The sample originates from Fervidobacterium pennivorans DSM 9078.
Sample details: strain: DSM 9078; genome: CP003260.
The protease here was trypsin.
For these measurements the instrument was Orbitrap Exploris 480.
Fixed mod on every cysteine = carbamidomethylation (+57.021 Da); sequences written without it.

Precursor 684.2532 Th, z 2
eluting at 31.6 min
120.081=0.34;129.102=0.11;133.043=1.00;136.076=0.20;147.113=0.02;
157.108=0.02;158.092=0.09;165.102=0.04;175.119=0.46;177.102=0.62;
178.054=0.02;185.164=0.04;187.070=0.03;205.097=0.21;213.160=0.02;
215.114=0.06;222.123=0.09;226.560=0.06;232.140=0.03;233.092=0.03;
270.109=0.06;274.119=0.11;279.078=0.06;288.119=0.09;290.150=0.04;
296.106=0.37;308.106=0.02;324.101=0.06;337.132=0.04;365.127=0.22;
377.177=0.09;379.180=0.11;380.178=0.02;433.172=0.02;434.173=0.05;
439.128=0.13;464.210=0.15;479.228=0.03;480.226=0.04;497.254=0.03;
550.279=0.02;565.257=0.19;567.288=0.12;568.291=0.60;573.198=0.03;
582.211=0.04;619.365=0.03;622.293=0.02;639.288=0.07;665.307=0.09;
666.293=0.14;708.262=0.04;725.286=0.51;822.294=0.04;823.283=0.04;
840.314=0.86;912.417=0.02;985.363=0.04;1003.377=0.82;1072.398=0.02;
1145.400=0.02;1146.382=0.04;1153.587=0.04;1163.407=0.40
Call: GFCYDCTSSDR, 99%
Mods: only the fixed ones; Chemical formula: C54H78N16O22S2; Mass error: +0.0 ppm; Share of listed intensity explained: 75%; Cleavages seen: 8 of 10; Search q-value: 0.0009; Species: Fervidobacterium pennivorans; Precursor neutral mass: 1366.492 Da; Residues the ladder does not order: G1-F2, S9-D10
Identified fragments: immonium F (120.081) | immonium C(cam) (133.043) | immonium Y (136.076) | y1-18 (157.108) | y1-17 (158.092) | y1 (175.119) | a2 (177.102) | b2 (205.097) | internal-CY-28 (296.106) | internal-FC (308.106) | internal-CY (324.101) | a3 (337.132) | b3 (365.127) | y3 (377.177) | internal-CYD (439.128) | y4 (464.210) | y5 (565.257) | y9-18(2+) (573.198) | y9(2+) (582.211) | y6-17 (708.262) | y6 (725.286) | y7-17 (823.283) | y7 (840.314) | y8-18 (985.363) | y8 (1003.377) | y9-18 (1145.400) | y9-17 (1146.382) | y9 (1163.407)